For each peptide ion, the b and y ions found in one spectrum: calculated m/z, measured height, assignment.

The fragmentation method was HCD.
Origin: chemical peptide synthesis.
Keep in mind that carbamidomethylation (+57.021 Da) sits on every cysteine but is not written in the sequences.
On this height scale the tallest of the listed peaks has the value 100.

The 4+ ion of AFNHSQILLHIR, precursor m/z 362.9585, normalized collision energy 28
* 175.119 | 25 <y1>
* 213.135 | 33 <y3++>
* 219.113 | 4 <b2>
* 269.677 | 18 <y4++>
* 288.203 | 28 <y2>
* 326.219 | 11 <y5++>
* 372.893 | 25 <y9+++>
* 382.761 | 4 <y6++>
* 410.907 | 24 <y10+++>
* 425.262 | 88 <y3>
* 459.930 | 19 <y11+++>
* 490.306 | 14 <y8++>
* 538.346 | 100 <y4>
* 558.835 | 16 <y9++>
* 615.857 | 3 <y10++>
* 651.430 | 49 <y5>
* 764.514 | 14 <y6>
* 979.605 | 7 <y8>

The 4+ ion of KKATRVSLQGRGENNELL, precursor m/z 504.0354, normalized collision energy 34
* 129.102 | 56 <b2++>
* 132.102 | 62 <y1>
* 245.186 | 15 <y2>
* 257.197 | 5 <b2>
* 293.195 | 1 <b5++>
* 386.245 | 2 <b7++>
* 442.787 | 6 <b8++>
* 471.276 | 7 <b13+++>
* 506.817 | 3 <b9++>
* 509.290 | 32 <b14+++>
* 547.304 | 96 <b15+++>
* 590.319 | 100 <b16+++>
* 628.013 | 2 <b17+++>
* 629.013 | 3 <y17+++>
* 706.410 | 3 <b13++>
* 763.432 | 17 <b14++>
* 820.453 | 40 <b15++>
* 884.974 | 53 <b16++>

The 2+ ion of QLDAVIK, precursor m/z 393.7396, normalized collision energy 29
* 147.113 | 100 <y1>
* 242.150 | 2 <b2>
* 260.197 | 81 <y2>
* 357.177 | 1 <b3>
* 359.265 | 27 <y3>
* 428.214 | 2 <b4>
* 430.302 | 31 <y4>
* 545.329 | 80 <y5>
* 640.366 | 2 <b6>
* 658.413 | 8 <y6>

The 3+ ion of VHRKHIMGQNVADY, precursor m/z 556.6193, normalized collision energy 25
* 182.081 | 67 <y1>
* 237.135 | 2 <b2>
* 297.108 | 57 <y2>
* 368.145 | 7 <y3>
* 393.236 | 1 <b3>
* 451.761 | 2 <b7++>
* 521.331 | 1 <b4>
* 544.301 | 7 <b9++>
* 601.322 | 54 <b10++>
* 650.856 | 55 <b11++>
* 686.375 | 97 <b12++>
* 743.888 | 100 <b13++>
* 771.474 | 1 <b6>

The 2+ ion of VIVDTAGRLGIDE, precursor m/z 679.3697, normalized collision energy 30
* 148.060 | 8 <y1>
* 213.160 | 100 <b2>
* 263.087 | 27 <y2>
* 312.228 | 8 <b3>
* 376.171 | 2 <y3>
* 427.255 | 6 <b4>
* 433.193 | 1 <y4>
* 466.246 | 3 <y9++>
* 528.303 | 3 <b5>
* 546.277 | 3 <y5>
* 573.293 | 1 <y11++>
* 702.378 | 3 <y6>
* 759.400 | 34 <y7>
* 812.462 | 8 <b8>
* 830.437 | 27 <y8>
* 925.547 | 4 <b9>
* 931.484 | 36 <y9>
* 982.568 | 7 <b10>
* 1046.511 | 62 <y10>
* 1095.652 | 9 <b11>
* 1145.580 | 94 <y11>
* 1258.664 | 4 <y12>

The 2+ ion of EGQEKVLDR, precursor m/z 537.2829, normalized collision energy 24
* 175.119 | 65 <y1>
* 290.146 | 13 <y2>
* 315.130 | 13 <b3>
* 403.230 | 35 <y3>
* 444.173 | 13 <b4>
* 444.251 | 19 <y7++>
* 472.762 | 100 <y8++>
* 502.298 | 47 <y4>
* 572.267 | 5 <b5>
* 630.393 | 36 <y5>
* 671.336 | 14 <b6>
* 759.436 | 29 <y6>
* 784.420 | 6 <b7>
* 899.447 | 42 <b8>

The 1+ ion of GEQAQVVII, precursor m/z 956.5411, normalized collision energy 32
* 187.071 | 36 <b2>
* 245.186 | 7 <y2>
* 315.130 | 100 <b3>
* 386.167 | 85 <b4>
* 514.226 | 31 <b5>
* 613.294 | 78 <b6>
* 712.362 | 30 <b7>

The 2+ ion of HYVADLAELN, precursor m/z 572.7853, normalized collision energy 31
* 133.061 | 100 <y1>
* 246.145 | 28 <y2>
* 301.130 | 7 <b2>
* 350.177 | 5 <b6++>
* 375.187 | 2 <y3>
* 385.695 | 11 <b7++>
* 400.198 | 5 <b3>
* 450.217 | 1 <b8++>
* 471.235 | 5 <b4>
* 586.262 | 14 <b5>
* 770.383 | 35 <b7>
* 899.426 | 82 <b8>
* 1012.510 | 11 <b9>

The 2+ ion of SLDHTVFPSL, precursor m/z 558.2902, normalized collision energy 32
* 110.071 | 5 <imm. H>
* 132.102 | 27 <y1>
* 201.123 | 10 <b2>
* 219.134 | 23 <y2>
* 316.187 | 77 <y3>
* 327.166 | 2 <b6++>
* 449.227 | 4 <b8++>
* 453.209 | 18 <b4>
* 463.255 | 9 <y4>
* 554.257 | 36 <b5>
* 653.325 | 68 <b6>
* 800.394 | 100 <b7>
* 897.446 | 2 <b8>
* 984.479 | 7 <b9>

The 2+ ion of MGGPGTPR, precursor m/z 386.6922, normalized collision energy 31
* 175.119 | 6 <y1>
* 189.069 | 14 <b2>
* 246.091 | 8 <b3>
* 264.150 | 46 <y5++>
* 272.172 | 14 <y2>
* 292.661 | 3 <y6++>
* 373.219 | 6 <y3>
* 430.241 | 41 <y4>
* 527.294 | 26 <y5>
* 584.315 | 26 <y6>
* 641.337 | 100 <y7>

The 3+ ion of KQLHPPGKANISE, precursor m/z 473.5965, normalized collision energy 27
* 148.060 | 24 <y1>
* 235.092 | 37 <y2>
* 254.156 | 6 <b4++>
* 302.682 | 3 <b5++>
* 370.245 | 2 <b3>
* 408.217 | 7 <y8++>
* 456.743 | 100 <y9++>
* 507.304 | 68 <b4>
* 525.272 | 3 <y10++>
* 536.307 | 9 <b10++>
* 581.814 | 3 <y11++>
* 592.849 | 18 <b11++>
* 604.357 | 1 <b5>
* 636.365 | 11 <b12++>
* 645.844 | 11 <y12++>
* 718.373 | 1 <y7>
* 815.426 | 13 <y8>
* 912.479 | 7 <y9>

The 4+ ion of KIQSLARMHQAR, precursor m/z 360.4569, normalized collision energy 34
* 175.119 | 100 <y1>
* 242.186 | 6 <b2>
* 246.156 | 44 <y2>
* 256.140 | 4 <y4++>
* 357.194 | 13 <y9+++>
* 374.215 | 32 <y3>
* 399.253 | 5 <b7++>
* 399.711 | 9 <y6++>
* 435.230 | 55 <y7++>
* 457.277 | 4 <b4>
* 491.772 | 31 <y8++>
* 511.274 | 12 <y4>
* 535.288 | 80 <y9++>
* 599.317 | 62 <y10++>
* 642.314 | 9 <y5>

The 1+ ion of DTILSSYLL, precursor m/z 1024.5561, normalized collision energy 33
* 217.082 | 28 <b2>
* 245.186 | 11 <y2>
* 330.166 | 100 <b3>
* 443.250 | 56 <b4>
* 530.282 | 9 <b5>
* 617.314 | 3 <b6>
* 780.377 | 3 <b7>